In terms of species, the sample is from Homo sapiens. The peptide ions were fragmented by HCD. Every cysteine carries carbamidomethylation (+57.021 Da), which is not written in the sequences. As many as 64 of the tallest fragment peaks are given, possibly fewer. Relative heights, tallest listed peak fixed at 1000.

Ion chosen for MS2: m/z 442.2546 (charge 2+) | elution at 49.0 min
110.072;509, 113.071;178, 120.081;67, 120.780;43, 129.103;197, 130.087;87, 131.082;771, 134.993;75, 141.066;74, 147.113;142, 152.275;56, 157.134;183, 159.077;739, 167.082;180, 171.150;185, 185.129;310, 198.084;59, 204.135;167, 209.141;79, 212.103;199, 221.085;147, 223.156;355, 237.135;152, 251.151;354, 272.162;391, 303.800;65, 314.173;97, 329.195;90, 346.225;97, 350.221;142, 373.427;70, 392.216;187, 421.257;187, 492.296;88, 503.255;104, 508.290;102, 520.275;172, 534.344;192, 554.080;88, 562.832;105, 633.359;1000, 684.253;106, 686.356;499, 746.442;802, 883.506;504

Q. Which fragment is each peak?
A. {"y1": 147.113, "y2": 204.135, "y4": 392.216, "y5": 520.275, "y6": 633.359, "y7": 746.442, "b2": 251.151, "b4": 492.296, "y1-H2O": 129.103, "y1-NH3": 130.087, "y5-NH3": 503.255, "b3-H2O": 346.225, "a2": 223.156, "p": 883.506, "imm H": 110.072}

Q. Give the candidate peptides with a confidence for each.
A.
1. HILQSTGK, probability 99%

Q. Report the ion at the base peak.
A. The peak at m/z 633.359 belongs to y6, i.e. the last 6 residues (LQSTGK), charge 1+.